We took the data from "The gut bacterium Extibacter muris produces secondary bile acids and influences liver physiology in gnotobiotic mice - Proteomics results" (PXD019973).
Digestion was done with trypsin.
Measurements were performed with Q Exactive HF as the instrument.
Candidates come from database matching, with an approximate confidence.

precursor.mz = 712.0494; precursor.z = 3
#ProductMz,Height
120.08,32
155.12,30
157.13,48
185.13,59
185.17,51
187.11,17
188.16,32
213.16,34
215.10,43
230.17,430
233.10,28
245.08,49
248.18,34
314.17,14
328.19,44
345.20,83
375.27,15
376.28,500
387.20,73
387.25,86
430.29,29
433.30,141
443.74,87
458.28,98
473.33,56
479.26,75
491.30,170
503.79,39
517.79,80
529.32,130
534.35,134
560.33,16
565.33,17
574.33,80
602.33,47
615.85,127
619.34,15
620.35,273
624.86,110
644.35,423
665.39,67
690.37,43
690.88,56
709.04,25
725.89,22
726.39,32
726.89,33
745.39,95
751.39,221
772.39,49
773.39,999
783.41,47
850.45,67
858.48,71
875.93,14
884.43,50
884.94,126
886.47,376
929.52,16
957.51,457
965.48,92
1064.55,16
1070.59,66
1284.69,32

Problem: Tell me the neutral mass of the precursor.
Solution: From (m/z − 1.00728) × 3 we get 2133.126 Da.

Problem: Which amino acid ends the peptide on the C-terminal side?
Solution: Lysine, i.e. K.

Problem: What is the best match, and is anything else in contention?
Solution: [+229.1629]-DLADELALVDVMEDK[+229.1629]
Conf.: 99%

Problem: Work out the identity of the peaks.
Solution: {"b5": 773.39, "y1": 376.28, "b7": 957.51, "whole tag": 230.17, "b4": 644.35, "b6": 886.47, "y3": 620.35, "y4": 751.39, "y2": 491.30, "b3": 529.32, "b2": 458.28, "a5": 745.39, "y6": 965.48, "b1": 345.20, "a6": 858.48, "y5": 850.45, "b8": 1070.59, "LA internal": 185.13, "LV-CO internal": 185.17, "DE internal": 245.08, "LA-CO internal": 157.13, "y3-H2O": 602.33, "LVD internal": 328.19, "VD internal": 215.10, "LV internal": 213.16, "b10": 1284.69, "a2": 430.29, "VD-CO internal": 187.11, "y7": 1064.55, "a7": 929.52, "ELA internal": 314.17}

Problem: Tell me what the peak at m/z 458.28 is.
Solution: Ion: b2. m/z: 458.28. Corresponds to the first 2 residues (DL), charge 1+.